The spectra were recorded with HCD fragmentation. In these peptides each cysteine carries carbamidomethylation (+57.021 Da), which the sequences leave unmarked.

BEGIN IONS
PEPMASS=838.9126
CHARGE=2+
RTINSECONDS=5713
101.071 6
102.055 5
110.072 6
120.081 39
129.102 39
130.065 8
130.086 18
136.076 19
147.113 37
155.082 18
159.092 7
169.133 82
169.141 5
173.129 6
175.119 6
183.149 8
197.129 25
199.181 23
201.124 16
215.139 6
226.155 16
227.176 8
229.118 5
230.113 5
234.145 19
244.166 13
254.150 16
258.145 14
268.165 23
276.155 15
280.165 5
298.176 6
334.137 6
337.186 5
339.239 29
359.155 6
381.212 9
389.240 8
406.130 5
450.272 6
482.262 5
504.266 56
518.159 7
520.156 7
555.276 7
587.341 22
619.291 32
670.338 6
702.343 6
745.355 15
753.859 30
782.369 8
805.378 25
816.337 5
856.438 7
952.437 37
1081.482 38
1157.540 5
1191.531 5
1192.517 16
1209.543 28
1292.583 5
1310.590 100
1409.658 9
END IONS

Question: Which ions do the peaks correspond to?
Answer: y1 at 147.113 | y2 at 276.155 | y3 at 389.240 | y4 at 504.266 | y5 at 619.291 | y6 at 805.378 | y7 at 952.437 | y8 at 1081.482 | y9 at 1209.543 | y10 at 1310.590 | y11 at 1409.658 | y12++ at 753.859 | y13++ at 782.369 | b3 at 268.165 | y1-H2O at 129.102 | y1-NH3 at 130.086 | y2-H2O at 258.145 | y9-H2O at 1191.531 | y9-NH3 at 1192.517 | y10-H2O at 1292.583 | b5-H2O at 450.272 | int GP at 155.082 | int PV-CO at 169.133 | int VT-CO at 173.129 | int PV at 197.129 | int VT at 201.124 | int N(deam)L at 229.118 | int TQ at 230.113 | int GPV at 254.150 | int PVT-H2O at 280.165 | int PVT at 298.176 | int TQE at 359.155 | int PVTQE at 555.276 | int PVTQEF at 702.343 | immonium Q at 101.071 | immonium E at 102.055 | immonium F at 120.081 | immonium W at 159.092

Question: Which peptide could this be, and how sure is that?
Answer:
  LGPVTQEFWDN(deam)LEK: 0.99

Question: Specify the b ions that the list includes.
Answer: b3.